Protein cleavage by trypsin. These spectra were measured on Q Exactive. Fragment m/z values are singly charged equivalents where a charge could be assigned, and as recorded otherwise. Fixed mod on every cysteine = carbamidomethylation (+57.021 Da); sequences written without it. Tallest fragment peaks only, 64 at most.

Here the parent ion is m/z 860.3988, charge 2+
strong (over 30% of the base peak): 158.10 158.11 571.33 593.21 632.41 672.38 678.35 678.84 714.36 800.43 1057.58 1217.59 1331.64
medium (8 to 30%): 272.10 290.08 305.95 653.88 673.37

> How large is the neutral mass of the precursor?
1718.783 Da, which is the difference m/z − 1.00728 multiplied by 2.

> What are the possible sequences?
1. ECVNCGSIQTPLWR: confident

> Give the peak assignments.
290.08 -> b2, 571.33 -> y4, 672.38 -> y5, 800.43 -> y6, 1057.58 -> y9, 1217.59 -> y10, 1331.64 -> y11

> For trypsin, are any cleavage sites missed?
Count: 0.

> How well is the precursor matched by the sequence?
Calculated m/z: 860.4007; error: -2.2 ppm.